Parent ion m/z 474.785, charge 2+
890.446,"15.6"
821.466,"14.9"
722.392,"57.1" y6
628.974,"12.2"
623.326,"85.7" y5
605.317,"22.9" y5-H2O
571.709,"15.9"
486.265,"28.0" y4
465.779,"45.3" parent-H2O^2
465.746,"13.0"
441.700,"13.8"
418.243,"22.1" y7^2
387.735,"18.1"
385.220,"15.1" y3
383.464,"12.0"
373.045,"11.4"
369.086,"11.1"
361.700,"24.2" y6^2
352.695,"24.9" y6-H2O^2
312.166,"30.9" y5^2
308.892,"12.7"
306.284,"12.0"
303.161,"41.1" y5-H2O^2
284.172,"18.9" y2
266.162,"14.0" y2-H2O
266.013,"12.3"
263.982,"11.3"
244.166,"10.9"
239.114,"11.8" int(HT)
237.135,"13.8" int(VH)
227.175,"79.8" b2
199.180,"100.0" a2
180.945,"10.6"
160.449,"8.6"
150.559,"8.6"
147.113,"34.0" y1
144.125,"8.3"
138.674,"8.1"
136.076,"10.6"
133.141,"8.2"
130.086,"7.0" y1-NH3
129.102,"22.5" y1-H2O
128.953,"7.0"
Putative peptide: LLVHTTHK
Probability: 0.99
Modified residues: none | Bonds covered: 7 of 7 | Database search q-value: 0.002

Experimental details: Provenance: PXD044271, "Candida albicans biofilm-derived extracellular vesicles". The sample under study is from Candida albicans. Sample details: strain: SC5314; material: biofilm-derived extracellular vesicles; medium: RPMI 1640 with HEPES; time: 48 h biofilm growth. Enzyme used for proteolysis: trypsin. The mass spectrometer used for acquisition was Q Exactive HF.